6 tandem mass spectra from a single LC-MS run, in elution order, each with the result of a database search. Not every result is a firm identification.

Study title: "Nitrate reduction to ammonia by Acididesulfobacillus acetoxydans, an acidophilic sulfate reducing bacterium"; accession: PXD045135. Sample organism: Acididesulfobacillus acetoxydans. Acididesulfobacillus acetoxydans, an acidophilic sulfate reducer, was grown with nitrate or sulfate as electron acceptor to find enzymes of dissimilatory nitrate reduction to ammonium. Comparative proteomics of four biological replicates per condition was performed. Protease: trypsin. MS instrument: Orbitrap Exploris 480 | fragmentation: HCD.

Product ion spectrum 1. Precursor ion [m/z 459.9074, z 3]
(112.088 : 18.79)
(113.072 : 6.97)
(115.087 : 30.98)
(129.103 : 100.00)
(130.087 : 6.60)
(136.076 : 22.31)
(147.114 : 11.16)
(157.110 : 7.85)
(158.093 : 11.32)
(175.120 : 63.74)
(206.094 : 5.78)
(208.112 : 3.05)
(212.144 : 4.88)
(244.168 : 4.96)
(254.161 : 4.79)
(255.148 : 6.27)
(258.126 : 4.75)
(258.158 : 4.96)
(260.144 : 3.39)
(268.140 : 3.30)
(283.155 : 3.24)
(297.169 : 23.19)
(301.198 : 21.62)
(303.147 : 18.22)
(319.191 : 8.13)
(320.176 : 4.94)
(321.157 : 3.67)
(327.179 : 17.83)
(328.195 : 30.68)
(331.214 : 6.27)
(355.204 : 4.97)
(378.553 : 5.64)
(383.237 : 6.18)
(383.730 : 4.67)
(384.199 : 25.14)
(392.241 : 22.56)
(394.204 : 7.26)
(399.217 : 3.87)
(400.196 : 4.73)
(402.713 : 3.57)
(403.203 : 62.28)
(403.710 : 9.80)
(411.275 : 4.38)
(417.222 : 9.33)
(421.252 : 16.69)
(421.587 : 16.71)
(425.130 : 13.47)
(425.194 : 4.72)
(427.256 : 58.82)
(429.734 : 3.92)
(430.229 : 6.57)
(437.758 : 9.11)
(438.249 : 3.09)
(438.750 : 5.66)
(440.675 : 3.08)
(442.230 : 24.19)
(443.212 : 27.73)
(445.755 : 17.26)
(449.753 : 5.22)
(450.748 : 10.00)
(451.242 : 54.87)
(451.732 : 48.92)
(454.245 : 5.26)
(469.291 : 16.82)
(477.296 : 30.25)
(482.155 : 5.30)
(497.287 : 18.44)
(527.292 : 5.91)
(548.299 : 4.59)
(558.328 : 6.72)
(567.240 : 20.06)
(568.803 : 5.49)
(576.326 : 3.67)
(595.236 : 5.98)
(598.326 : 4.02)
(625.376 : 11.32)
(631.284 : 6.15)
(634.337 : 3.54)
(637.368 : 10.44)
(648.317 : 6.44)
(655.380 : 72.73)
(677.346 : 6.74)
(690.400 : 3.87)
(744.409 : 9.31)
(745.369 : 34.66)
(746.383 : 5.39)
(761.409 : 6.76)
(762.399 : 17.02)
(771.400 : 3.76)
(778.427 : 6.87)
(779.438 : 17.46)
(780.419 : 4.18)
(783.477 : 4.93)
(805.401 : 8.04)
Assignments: no ion series assigned
Possible identities: unknown

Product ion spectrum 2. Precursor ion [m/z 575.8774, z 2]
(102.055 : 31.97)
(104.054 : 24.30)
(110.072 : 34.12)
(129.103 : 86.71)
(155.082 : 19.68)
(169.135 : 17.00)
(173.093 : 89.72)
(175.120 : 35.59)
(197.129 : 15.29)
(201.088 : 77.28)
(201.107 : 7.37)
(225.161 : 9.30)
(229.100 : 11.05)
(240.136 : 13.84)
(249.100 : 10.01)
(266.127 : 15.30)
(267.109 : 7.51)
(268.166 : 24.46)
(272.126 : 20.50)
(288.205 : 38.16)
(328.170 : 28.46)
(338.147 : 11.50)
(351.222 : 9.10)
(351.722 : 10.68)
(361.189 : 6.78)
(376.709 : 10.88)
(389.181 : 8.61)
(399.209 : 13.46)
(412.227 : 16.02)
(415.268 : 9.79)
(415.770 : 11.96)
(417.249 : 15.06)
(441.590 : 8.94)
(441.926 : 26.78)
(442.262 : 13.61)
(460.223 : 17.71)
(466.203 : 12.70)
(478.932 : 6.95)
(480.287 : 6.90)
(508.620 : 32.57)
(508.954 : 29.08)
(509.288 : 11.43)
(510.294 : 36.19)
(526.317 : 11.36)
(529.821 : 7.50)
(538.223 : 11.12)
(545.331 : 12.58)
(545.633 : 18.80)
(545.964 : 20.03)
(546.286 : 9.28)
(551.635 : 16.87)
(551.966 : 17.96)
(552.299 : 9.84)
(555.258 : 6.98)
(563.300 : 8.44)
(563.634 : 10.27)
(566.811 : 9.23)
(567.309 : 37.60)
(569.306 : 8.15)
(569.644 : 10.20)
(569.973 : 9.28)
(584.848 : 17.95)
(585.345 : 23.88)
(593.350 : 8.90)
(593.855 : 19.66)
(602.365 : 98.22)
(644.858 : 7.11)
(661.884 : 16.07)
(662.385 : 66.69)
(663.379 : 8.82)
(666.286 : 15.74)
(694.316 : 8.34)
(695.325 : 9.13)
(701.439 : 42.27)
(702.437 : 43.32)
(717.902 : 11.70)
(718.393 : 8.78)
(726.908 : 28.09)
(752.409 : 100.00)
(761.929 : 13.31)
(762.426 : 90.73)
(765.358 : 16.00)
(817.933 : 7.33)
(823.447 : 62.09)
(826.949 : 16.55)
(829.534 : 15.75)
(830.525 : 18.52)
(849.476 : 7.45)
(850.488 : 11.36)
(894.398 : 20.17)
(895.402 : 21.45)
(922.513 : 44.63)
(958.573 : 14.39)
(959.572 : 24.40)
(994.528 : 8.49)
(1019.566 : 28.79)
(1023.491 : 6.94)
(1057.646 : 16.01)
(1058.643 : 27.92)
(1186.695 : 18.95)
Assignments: no ion series assigned
Possible identities: not identified
Seems to contain ions of: AEAEHQVEKVGKELR/3 at m/z 574.98, with 175.12 is y1, 201.09 is b2, 272.13 is b3, 288.21 is y2, 417.25 is y3, 538.22 is b5, 602.37 is y5, 666.29 is b6, 765.36 is b7, 894.40 is b8, 958.57 is y8

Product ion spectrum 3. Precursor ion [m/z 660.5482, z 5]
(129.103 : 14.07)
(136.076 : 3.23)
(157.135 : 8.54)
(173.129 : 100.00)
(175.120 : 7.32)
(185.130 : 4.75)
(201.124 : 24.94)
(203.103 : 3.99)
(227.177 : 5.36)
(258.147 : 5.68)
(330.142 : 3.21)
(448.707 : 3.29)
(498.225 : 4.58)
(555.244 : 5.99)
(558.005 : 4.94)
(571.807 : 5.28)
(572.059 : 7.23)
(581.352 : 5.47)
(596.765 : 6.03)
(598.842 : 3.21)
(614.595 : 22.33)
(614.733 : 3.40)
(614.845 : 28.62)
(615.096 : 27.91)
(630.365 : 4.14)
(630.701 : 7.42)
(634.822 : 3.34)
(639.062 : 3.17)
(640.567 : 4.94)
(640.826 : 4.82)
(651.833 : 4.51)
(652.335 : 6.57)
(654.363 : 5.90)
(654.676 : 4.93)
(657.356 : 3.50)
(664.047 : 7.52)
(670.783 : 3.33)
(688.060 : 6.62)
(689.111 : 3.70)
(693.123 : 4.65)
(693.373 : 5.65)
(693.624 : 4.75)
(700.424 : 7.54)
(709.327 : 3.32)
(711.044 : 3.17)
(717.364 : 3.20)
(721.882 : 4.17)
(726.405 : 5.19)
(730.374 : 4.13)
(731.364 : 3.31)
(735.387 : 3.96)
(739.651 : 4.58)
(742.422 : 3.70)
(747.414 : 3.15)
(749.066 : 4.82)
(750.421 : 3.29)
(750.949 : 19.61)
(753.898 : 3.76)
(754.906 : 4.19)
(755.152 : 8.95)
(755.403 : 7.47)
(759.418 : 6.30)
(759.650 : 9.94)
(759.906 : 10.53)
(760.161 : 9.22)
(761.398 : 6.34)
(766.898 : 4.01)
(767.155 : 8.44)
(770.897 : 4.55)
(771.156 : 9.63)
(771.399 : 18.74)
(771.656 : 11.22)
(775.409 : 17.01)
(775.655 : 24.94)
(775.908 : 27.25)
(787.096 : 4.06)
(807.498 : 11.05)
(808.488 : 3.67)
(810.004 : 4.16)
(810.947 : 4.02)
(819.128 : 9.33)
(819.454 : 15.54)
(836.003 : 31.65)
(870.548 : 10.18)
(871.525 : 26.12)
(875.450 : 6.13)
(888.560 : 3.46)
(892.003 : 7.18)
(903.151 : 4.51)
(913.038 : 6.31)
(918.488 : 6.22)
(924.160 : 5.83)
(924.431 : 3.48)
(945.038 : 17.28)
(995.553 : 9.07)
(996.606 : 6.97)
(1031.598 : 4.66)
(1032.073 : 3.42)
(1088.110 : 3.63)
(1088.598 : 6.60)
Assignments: 175.12 is y1 +R, 700.42 is y12^2, 750.95 is y13^2 +T, 807.50 is y14^2 +L, 836.00 is y15^2 +G, 871.53 is y16^2 +A, 581.35 is y16^3, 945.04 is y17^2 +M[Oxidation], 630.37 is y17^3, 995.55 is y18^2 +T, 664.05 is y18^3, 1088.11 is y20^2 +NA, 201.12 is b2 +SL, 258.15 is b3 +G, 913.04 is y17-CH4SO^2, 173.13 is a2, 330.14 is internal GSAN, 630.70 is y17^3 13C
Possible identities:
1. SLGSANPHNM[Oxidation]VNATM[Oxidation]AGLTSLKRAEEVAKLR	very likely

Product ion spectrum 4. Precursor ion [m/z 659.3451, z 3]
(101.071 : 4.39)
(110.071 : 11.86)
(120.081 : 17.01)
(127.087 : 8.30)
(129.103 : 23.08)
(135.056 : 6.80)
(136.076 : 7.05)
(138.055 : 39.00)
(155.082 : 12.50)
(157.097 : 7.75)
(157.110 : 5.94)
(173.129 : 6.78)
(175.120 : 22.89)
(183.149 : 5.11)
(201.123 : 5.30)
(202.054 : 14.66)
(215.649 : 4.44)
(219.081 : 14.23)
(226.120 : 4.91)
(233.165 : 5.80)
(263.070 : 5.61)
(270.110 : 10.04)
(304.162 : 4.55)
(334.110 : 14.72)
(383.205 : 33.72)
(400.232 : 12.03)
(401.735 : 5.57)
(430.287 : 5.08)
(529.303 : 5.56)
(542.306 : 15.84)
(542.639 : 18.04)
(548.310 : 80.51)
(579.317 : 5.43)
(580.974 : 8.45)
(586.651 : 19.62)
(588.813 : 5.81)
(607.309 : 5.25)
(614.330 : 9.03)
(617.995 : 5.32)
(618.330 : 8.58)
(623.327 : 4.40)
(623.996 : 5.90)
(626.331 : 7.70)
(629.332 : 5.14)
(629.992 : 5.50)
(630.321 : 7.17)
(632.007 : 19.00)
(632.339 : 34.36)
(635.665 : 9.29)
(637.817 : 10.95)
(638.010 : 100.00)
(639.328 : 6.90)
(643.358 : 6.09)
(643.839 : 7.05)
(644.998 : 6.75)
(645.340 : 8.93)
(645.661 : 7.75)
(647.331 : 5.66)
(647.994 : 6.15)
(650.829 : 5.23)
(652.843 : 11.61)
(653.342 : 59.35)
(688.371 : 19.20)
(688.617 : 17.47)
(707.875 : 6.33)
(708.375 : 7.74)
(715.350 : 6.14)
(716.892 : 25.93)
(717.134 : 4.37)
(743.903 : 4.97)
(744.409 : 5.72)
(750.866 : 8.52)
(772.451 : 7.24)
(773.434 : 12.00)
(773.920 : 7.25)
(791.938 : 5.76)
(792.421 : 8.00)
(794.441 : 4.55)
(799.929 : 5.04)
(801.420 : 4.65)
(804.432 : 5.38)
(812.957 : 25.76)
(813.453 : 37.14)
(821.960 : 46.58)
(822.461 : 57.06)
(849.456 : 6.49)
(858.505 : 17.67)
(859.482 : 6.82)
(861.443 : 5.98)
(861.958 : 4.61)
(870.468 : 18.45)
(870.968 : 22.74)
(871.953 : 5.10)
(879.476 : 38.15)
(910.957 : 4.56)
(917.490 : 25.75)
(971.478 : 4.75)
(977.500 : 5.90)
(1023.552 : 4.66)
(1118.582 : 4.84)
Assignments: 175.12 is y1 +R, 430.29 is y3 +RV, 215.65 is y3^2, 401.74 is y6^2 +RTD, 652.84 is y10^2, 716.89 is y11^2 +K, 773.43 is y12^2 +L, 821.96 is y13^2 +P, 548.31 is y13^3, 879.48 is y14^2 +D, 586.65 is y14^3, 635.67 is y15^3 +M[Oxidation], 219.08 is b2 +AM[Oxidation], 334.11 is b3 +D, 157.11 is y1-H2O, 579.32 is y9-H2O^2, 643.84 is y10-H2O^2, 708.38 is y11-NH3^2, 812.96 is y13-H2O^2, 813.45 is y13-NH3^2, 870.47 is y14-H2O^2, 870.97 is y14-NH3^2, 155.08 is b2-CH4SO, 270.11 is b3-CH4SO, 638.01 is p-CH4SO^3, 653.34 is p-H2O^3, 822.46 is y13^2 13C
Possible identities:
1. AM[Oxidation]DPLKELMERTDRVR	near certain

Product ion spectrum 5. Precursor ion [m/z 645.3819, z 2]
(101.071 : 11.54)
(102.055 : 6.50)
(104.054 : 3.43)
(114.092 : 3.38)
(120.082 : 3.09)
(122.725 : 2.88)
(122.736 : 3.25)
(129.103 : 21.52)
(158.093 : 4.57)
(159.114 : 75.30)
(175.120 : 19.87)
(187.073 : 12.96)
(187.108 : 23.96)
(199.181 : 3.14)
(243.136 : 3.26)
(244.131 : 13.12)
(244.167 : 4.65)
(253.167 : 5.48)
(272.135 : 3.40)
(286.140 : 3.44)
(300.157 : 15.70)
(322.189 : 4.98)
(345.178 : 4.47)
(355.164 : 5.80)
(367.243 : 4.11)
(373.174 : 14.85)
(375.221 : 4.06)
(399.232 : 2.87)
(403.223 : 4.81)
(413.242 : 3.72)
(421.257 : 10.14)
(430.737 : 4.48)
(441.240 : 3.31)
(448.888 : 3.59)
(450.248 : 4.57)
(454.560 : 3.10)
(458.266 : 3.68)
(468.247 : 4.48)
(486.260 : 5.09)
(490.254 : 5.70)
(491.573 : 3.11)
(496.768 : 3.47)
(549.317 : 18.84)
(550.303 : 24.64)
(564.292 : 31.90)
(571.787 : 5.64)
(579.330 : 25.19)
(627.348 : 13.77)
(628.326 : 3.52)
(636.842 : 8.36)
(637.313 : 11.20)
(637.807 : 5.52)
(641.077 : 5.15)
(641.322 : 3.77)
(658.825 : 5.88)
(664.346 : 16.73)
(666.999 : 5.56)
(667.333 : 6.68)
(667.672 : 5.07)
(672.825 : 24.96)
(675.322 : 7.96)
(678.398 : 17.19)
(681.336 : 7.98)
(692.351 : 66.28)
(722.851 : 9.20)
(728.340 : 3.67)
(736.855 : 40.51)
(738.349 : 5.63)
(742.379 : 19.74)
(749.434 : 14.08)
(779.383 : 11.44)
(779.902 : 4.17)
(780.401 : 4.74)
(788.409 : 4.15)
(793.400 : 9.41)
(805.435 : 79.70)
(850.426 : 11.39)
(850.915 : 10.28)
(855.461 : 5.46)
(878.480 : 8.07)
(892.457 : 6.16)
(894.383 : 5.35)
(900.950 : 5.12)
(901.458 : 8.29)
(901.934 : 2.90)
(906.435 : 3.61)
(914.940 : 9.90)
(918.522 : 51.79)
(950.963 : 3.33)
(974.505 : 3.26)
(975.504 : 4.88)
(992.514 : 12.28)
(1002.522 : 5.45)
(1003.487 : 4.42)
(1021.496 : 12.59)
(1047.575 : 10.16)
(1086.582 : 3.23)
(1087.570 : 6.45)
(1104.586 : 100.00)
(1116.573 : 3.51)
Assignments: no ion series assigned
Possible identities: no reliable match
Seems to contain ions of: LREIDDLFGGR/2 at m/z 645.85, with 175.12 is y1, 399.23 is b3, 549.32 is y5, 627.35 is b5, 664.35 is y6, 855.46 is b7, 892.46 is y8, 1002.52 is b8, 1021.50 is y9, 1116.57 is b10

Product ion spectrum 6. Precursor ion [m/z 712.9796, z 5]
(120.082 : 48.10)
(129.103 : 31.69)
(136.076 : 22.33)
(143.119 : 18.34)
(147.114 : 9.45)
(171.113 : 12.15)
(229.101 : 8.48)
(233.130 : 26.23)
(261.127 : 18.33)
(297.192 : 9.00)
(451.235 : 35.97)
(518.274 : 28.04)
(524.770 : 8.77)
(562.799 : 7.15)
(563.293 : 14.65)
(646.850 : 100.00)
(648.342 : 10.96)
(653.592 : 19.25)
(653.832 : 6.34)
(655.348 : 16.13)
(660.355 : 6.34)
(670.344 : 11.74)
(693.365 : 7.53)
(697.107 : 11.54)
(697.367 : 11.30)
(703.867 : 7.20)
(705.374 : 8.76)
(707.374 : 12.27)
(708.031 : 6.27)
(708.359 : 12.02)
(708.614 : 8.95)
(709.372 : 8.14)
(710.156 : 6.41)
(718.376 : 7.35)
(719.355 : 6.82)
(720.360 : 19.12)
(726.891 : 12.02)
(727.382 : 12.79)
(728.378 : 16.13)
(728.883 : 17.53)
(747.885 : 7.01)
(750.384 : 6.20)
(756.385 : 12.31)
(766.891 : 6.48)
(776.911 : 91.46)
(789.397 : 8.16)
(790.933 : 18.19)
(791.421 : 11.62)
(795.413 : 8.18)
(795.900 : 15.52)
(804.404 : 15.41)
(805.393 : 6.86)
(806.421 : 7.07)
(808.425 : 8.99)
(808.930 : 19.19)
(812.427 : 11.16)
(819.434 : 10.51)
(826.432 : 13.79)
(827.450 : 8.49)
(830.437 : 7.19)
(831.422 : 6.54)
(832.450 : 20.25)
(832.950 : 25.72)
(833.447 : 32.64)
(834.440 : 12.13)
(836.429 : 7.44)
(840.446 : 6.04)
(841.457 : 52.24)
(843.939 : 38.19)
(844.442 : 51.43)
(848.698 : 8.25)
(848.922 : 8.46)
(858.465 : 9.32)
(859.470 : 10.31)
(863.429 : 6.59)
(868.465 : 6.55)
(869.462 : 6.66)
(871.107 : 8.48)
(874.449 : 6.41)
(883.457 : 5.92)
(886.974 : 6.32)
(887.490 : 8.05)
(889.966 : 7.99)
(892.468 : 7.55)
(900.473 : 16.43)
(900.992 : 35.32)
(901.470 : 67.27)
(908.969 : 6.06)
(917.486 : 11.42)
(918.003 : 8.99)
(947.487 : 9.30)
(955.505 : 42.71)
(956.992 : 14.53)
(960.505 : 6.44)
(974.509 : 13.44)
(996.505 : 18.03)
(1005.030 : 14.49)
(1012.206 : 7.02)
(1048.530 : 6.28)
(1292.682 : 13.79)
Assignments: 147.11 is y1 +K, 720.36 is y7, 833.45 is y8 +I, 996.51 is y9 +Y, 562.80 is y10^2 +K, 1292.68 is y12 +PA, 646.85 is y12^2, 728.38 is y13^2 +Y, 776.91 is y14^2 +P, 518.27 is y14^3, 826.43 is y15^2 +V, 171.11 is b2 +AV, 790.93 is b14^2, 841.46 is b15^2 +T, 889.97 is b16^2 +P, 955.51 is b17^2 +M, 1005.03 is b18^2 +V, 670.34 is b18^3, 789.40 is b21^3 +PYP, 129.10 is y1-H2O, 883.46 is y16-NH3^2, 832.45 is b15-H2O^2, 832.95 is b15-NH3^2, 143.12 is a2, 709.37 is p-H2O^5, 297.19 is internal PAK, 136.08 is Imm-Y, 728.88 is y13^2 13C
Possible identities:
1. AVLDKMEAQLRPVETPMVPYPAKYITQASGEK	very likely